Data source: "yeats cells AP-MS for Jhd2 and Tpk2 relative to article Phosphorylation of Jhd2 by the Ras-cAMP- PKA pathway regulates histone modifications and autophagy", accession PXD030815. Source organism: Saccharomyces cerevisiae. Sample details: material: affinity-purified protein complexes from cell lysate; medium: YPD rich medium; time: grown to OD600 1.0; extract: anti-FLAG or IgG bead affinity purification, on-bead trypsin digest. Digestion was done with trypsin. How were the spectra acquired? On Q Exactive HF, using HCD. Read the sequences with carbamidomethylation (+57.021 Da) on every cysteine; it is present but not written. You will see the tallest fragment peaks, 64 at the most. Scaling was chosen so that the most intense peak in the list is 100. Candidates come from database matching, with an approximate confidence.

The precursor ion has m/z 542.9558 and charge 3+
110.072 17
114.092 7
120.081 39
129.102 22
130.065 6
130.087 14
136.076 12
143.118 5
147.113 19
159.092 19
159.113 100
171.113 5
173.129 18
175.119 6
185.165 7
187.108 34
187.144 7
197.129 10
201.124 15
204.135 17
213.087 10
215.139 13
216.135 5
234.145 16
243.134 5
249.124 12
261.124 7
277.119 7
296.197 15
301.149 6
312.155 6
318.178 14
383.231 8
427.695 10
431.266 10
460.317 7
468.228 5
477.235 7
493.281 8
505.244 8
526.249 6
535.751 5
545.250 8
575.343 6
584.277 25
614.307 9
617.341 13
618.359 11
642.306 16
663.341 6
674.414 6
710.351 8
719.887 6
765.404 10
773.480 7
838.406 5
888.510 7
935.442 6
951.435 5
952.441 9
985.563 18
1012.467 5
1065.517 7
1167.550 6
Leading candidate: PPYFHPDVVDLLSK (prob. 99%)
Bond coverage: 10 of 13
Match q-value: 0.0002
From protein: cAMP-dependent protein kinase type 2 (TPK2, P06245)
Taxon: Saccharomyces cerevisiae
Neutral mass: 1625.846 Da
Cleavage: one end was not made by the enzyme
Order not fixed by the main ion series: P2-F4
Ion assignments:
* 110.07 = immonium H
* 120.08 = immonium F
* 129.10 = y1-H2O
* 130.09 = y1-NH3
* 136.08 = immonium Y
* 147.11 = y1
* 216.14 = y2-H2O
* 234.15 = y2
* 312.16 = internal PDV
* 427.70 = b7++
* 460.32 = y4
* 468.23 = b8-H2O++
* 477.24 = b8++
* 493.28 = y9++
* 505.24 = b4
* 526.25 = internal PDVVD
* 545.25 = internal PYFH
* 575.34 = y5
* 584.28 = b10++
* 614.31 = a5
* 642.31 = b5
* 674.41 = y6
* 765.40 = y13++
* 773.48 = y7
* 888.51 = y8
* 935.44 = b8-H2O
* 985.56 = y9
* 1167.55 = b10